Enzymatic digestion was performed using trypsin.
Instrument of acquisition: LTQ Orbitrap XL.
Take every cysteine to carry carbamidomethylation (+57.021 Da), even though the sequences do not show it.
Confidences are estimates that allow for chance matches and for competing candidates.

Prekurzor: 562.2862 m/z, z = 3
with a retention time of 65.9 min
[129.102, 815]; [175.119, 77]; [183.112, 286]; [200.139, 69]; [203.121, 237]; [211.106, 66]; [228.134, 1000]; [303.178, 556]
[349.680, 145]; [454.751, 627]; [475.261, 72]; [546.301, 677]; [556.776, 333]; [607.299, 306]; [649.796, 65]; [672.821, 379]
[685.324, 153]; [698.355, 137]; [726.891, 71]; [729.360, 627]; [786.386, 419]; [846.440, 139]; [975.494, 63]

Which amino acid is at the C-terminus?
Lysine, written K.

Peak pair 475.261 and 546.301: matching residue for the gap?
Taking the difference yields 71.040, in agreement with alanine (A), residue mass 71.037.

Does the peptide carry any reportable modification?
Negative.

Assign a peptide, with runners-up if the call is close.
1) LNLMTHESNVAGRDK [99%]

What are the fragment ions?
m/z 129.102: y1-H2O
m/z 200.139: a2
m/z 211.106: b2-NH3
m/z 228.134: b2
m/z 475.261: y4
m/z 546.301: y5
m/z 556.776: y10++
m/z 607.299: y11++
m/z 672.821: y12++
m/z 729.360: y13++
m/z 786.386: y14++
m/z 846.440: y8
m/z 975.494: y9

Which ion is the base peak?
The ion b2 accounts for m/z 228.134: the first 2 residues (LN), charge 1+.

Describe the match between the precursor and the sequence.
The error is +0.3 ppm relative to the theoretical m/z of 562.2860.

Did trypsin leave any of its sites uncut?
The missed-cleavage count is 1, with no cut after R13.

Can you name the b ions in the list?
b2.